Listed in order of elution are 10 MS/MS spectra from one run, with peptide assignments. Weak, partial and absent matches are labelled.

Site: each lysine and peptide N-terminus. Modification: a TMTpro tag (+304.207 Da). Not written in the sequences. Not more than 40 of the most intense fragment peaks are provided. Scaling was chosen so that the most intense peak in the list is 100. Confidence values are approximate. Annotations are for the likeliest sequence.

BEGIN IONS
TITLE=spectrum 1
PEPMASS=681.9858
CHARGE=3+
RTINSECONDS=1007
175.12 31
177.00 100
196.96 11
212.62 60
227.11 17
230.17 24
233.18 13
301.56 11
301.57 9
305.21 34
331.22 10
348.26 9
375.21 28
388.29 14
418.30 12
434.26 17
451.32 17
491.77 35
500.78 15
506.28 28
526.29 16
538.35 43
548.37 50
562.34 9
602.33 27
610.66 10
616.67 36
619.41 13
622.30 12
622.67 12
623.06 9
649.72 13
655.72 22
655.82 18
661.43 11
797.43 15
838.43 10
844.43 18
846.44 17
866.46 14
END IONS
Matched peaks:
ion	m/z
y(1) +K	451.32
y(2) +S	538.35
y(5) +GSD	797.43
b(1) +L	418.30
b(3) +SR	661.43
b(3)++	331.22
y(6)-H3PO4	866.46
b(5)-H3PO4++	434.26
b(6)-H3PO4++	491.77
intact tag	305.21
Proposed peptide: LSRHS[Phospho]DS[Phospho]GSDSK
Conf.: good, 85%
Not ruled out: LSRHS[Phospho]DSGS[Phospho]DSK [speculative, 10%]
Too few site-determining ions to place the modification firmly.

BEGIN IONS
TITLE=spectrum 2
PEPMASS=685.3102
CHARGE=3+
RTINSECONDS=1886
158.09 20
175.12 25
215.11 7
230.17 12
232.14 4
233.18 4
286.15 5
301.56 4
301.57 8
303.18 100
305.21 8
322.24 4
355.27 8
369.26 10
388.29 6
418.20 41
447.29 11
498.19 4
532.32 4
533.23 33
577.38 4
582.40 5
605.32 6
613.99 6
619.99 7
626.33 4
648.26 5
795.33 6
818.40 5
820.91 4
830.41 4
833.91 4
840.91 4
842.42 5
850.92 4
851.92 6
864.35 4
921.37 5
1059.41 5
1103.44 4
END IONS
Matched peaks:
ion	m/z
y(1) +R	175.12
y(2) +G	232.14
y(3) +A	303.18
y(4) +D	418.20
y(5) +D	533.23
y(6) +D	648.26
y(7) +F	795.33
b(1)++ +K	369.26
y(1)-NH3	158.09
y(2)-NH3	215.11
y(3)-NH3	286.15
y(8)-H3PO4	864.35
b(3)-H3PO4++	447.29
intact tag	305.21
Proposed peptide: KSS[Phospho]TS[Phospho]FDDDAGR
Conf.: tentative, 55%
Not ruled out: KS[Phospho]STS[Phospho]FDDDAGR [speculative, 30%]; KSS[Phospho]T[Phospho]SFDDDAGR [speculative, 5%]
Too few site-determining ions to place the modification firmly.

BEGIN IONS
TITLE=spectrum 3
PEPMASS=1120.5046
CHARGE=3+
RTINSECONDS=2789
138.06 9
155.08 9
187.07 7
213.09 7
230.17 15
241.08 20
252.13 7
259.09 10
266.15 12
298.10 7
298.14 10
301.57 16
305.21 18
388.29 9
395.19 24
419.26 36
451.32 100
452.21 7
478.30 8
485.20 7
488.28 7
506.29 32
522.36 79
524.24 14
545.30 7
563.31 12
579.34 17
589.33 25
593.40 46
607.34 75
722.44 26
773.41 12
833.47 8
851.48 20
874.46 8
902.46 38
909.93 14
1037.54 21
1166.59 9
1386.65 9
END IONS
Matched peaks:
ion	m/z
y(1) +K	451.32
y(2) +A	522.36
y(3) +A	593.40
y(4) +E	722.44
y(5) +E	851.48
y(7) +GE	1037.54
y(8) +E	1166.59
y(14)++	909.93
b(1) +N	419.26
b(2) +S	506.29
b(3) +T	607.34
y(5)-H2O	833.47
b(2)-H2O	488.28
b(3)-H2O	589.33
b(5)-H3PO4	773.41
b(6)-H3PO4	902.46
b(11)-H3PO4	1386.65
a(2)	478.30
a(3)	579.34
int. GP	155.08
int. EG	187.07
int. PD	213.09
int. EE-H2O	241.08
int. GPP	252.13
int. EE	259.09
int. PPA	266.15
int. PAE	298.14
int. PPAE	395.19
int. PDSGQ	485.20
int. PPAEE	524.24
intact tag	305.21
Proposed peptide: NSTPS[Phospho]EPDSGQGPPAEEEEGEEEAAK
Conf.: good, 90%
Not ruled out: NSTPSEPDS[Phospho]GQGPPAEEEEGEEEAAK [speculative, 5%]
Too few site-determining ions to place the modification firmly.
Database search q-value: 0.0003

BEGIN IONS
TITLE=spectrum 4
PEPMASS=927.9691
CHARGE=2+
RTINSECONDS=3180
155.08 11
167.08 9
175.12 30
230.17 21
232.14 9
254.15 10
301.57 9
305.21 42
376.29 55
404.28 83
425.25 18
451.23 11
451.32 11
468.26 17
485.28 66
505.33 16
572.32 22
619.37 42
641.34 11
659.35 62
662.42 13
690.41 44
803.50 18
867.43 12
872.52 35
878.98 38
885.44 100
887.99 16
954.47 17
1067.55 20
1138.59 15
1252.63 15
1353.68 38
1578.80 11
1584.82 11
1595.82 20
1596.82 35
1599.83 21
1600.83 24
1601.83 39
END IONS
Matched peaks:
ion	m/z
y(1) +R	175.12
y(2) +G	232.14
y(5) +PGV	485.28
y(6) +S	572.32
y(7) +S	659.35
y(9) +PE	885.44
b(1) +V	404.28
b(2) +T	505.33
b(3) +N	619.37
b(4) +A	690.41
b(5) +I	803.50
b(7) +S[Phospho]P	1067.55
y(5)-NH3	468.26
y(7)-H2O	641.34
y(9)-H2O	867.43
y(10)-H3PO4	954.47
y(12)-H3PO4	1138.59
y(13)-H3PO4	1252.63
y(14)-H3PO4	1353.68
b(6)-H3PO4	872.52
a(1)	376.29
a(4)	662.42
p-H3PO4++	878.98
int. PG	155.08
int. PGV	254.15
intact tag	305.21
Proposed peptide: VTNAIS[Phospho]PESSPGVGR
Conf.: firm, 98%

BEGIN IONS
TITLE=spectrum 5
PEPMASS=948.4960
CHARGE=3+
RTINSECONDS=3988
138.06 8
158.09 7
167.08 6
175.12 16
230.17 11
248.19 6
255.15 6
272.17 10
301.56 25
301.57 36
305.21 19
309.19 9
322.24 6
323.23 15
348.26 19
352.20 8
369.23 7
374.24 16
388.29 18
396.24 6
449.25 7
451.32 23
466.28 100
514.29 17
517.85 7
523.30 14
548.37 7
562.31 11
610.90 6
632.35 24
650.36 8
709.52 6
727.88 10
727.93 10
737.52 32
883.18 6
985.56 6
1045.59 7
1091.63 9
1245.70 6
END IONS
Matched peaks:
ion	m/z
y(1) +R	175.12
y(2) +P	272.17
y(3) +P	369.23
y(4) +P	466.28
y(6) +PS	650.36
b(1) +K	737.52
b(4)++ +PLS	517.85
b(6)++ +VS	610.90
y(1)-NH3	158.09
y(2)-NH3	255.15
y(3)-NH3	352.20
y(4)-NH3	449.25
y(6)-H2O	632.35
y(10)-H3PO4	1045.59
y(10)-H3PO4++	523.30
a(1)	709.52
intact tag	305.21
Proposed peptide: KPLSVSPS[Phospho]TDGLRS[Phospho]PSPPPR
Conf.: speculative, 30%
Not ruled out: KPLSVSPST[Phospho]DGLRS[Phospho]PSPPPR [speculative, 20%]; KPLSVSPS[Phospho]TDGLRSPS[Phospho]PPPR [speculative, 15%]; KPLSVSPST[Phospho]DGLRSPS[Phospho]PPPR [speculative, 10%]
Too few site-determining ions to place the modification firmly.

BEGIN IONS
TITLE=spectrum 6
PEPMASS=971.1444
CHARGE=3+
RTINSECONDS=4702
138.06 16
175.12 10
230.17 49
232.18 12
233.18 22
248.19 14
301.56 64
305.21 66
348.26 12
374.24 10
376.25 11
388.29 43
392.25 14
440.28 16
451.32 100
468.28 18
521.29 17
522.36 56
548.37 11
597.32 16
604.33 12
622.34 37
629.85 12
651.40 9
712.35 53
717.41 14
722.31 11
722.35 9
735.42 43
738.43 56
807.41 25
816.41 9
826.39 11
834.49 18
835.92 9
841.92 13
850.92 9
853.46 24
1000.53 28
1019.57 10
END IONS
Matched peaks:
ion	m/z
y(1) +K	451.32
y(2) +A	522.36
y(3) +E	651.40
y(4) +S	738.43
y(5) +D	853.46
y(6) +F	1000.53
b(1) +Y	468.28
b(2) +E	597.32
b(3) +D	712.35
b(4) +N	826.39
b(5)++ +K	629.85
b(9)-H3PO4++	807.41
b(10)-H3PO4++	850.92
a(1)	440.28
intact tag	305.21
Proposed peptide: YEDNKGS[Phospho]NDSIFDSEAK
Conf.: fair, 75%
Not ruled out: YEDNKGSNDS[Phospho]IFDSEAK [speculative, 25%]
Too few site-determining ions to place the modification firmly.

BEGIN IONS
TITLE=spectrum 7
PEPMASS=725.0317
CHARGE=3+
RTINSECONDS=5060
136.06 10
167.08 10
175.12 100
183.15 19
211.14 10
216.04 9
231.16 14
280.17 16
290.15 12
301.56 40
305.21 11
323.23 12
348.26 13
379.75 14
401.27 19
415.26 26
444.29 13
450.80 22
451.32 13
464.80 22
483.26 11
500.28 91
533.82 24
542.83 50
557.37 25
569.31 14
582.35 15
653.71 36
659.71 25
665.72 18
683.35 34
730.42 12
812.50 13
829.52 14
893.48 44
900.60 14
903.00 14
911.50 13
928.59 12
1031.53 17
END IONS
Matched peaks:
ion	m/z
y(1) +R	175.12
y(2) +D	290.15
y(4) +PL	500.28
b(1)++ +R	231.16
b(4)++ +IPS	379.75
b(5) +A	829.52
b(5)++	415.26
b(6) +V	928.59
b(6)++	464.80
y(4)-NH3	483.26
y(5)-H3PO4	569.31
y(6)-H3PO4	683.35
y(8)-H3PO4	893.48
b(2)-NH3	557.37
b(5)-NH3	812.50
b(8)-H3PO4++	542.83
a(6)	900.60
int. IP-CO	183.15
int. IP	211.14
intact tag	305.21
Proposed peptide: RIPSAVSS[Phospho]PLNS[Phospho]PLDR
Conf.: good, 90%
Not ruled out: RIPSAVS[Phospho]SPLNS[Phospho]PLDR [speculative, 10%]
Too few site-determining ions to place the modification firmly.
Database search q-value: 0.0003

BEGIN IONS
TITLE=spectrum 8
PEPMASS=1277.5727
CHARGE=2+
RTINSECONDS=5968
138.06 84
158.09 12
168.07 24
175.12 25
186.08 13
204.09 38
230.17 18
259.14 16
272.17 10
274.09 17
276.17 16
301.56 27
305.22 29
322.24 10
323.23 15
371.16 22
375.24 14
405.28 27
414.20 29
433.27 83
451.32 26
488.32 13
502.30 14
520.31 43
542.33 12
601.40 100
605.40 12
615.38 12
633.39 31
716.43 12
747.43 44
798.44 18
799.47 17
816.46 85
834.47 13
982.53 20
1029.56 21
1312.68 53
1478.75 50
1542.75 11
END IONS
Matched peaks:
ion	m/z
y(1) +R	175.12
y(2) +T	276.17
y(3) +V	375.24
y(4) +L	488.32
y(5) +L	601.40
y(6) +D	716.43
b(1) +Q	433.27
b(2) +S	520.31
b(3) +L	633.39
b(4) +N	747.43
y(1)-NH3	158.09
y(2)-NH3	259.14
y(7)-CH4SO	799.47
y(9)-CH4SO	1029.56
y(12)-CH4SO	1312.68
y(14)-H3PO4	1542.75
b(2)-H2O	502.30
b(3)-H2O	615.38
b(5)-H3PO4	816.46
a(1)	405.28
a(3)	605.40
intact tag	305.22
Proposed peptide: QSLNS[Phospho]PS[Phospho]PGETEM[Oxidation]DLLVTR
Conf.: tentative, 55%
Not ruled out: QSLNS[Phospho]PSPGET[Phospho]EM[Oxidation]DLLVTR [speculative, 25%]; QSLNSPS[Phospho]PGET[Phospho]EM[Oxidation]DLLVTR [speculative, 10%]
Too few site-determining ions to place the modification firmly.

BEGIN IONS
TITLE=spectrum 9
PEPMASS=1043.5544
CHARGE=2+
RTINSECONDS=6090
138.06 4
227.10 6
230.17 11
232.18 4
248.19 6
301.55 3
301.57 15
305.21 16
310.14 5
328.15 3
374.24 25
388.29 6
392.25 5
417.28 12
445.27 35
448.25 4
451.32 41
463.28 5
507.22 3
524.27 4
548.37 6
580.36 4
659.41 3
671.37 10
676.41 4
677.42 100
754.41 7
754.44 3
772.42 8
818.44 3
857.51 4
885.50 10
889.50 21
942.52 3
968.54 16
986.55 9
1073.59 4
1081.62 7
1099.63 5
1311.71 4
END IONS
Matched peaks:
ion	m/z
y(1) +K	451.32
y(2) +E	580.36
y(3) +P	677.42
y(5) +PD	889.50
b(1) +S	392.25
b(2) +A	463.28
y(3)-H2O	659.41
b(2)-H2O	445.27
b(4)-H2O	671.37
b(5)-H3PO4	772.42
b(6)-H3PO4	885.50
b(7)-H3PO4	986.55
b(8)-H3PO4	1099.63
b(10)-H3PO4	1311.71
int. PE	227.10
int. PDP	310.14
intact tag	305.21
Proposed peptide: SAPET[Phospho]LTLPDPEK
Conf.: tentative, 60%
Not ruled out: SAPETLT[Phospho]LPDPEK [speculative, 20%]; S[Phospho]APETLTLPDPEK [speculative, 15%]
Too few site-determining ions to place the modification firmly.

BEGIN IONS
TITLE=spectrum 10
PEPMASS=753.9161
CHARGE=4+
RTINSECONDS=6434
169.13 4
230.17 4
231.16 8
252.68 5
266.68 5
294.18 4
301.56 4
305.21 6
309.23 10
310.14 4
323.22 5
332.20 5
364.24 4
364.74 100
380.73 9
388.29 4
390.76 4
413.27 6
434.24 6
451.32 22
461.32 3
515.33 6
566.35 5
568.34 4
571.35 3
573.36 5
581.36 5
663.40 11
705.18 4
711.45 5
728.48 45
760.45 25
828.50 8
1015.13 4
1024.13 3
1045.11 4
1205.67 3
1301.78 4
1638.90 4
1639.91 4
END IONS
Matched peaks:
ion	m/z
y(1) +K	451.32
y(2) +D	566.35
y(3) +P	663.40
y(3)++	332.20
y(4) +P	760.45
y(4)++	380.73
y(12)++	828.50
b(1) +R	461.32
b(1)++	231.16
b(2)++ +A	266.68
b(3)++ +I	323.22
y(17)-H3PO4++	1045.11
b(2)-NH3	515.33
b(4)-H3PO4	728.48
b(4)-H3PO4++	364.74
b(5)-H3PO4++	413.27
int. PPV	294.18
int. PPD	310.14
intact tag	305.21
Proposed peptide: RAIT[Phospho]PPVAS[Phospho]PVGRPLYLPPDK
Conf.: firm, 98%

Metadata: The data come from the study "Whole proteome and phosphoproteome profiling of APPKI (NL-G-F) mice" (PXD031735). Sampled organism(s): Mus musculus. Brains lysed, digested, labeled with 16 TMT tags and pooled; basic pH RP fractionation, 95% phosphopeptide enrichment and 5% whole proteome; nano-LC 2.5 h (proteome) or 4 h (phospho) gradient on Q Exactive HF. The sample: material: brain. The digestion used trypsin. The mass spectrometer used was Q Exactive HF, with HCD as the fragmentation method.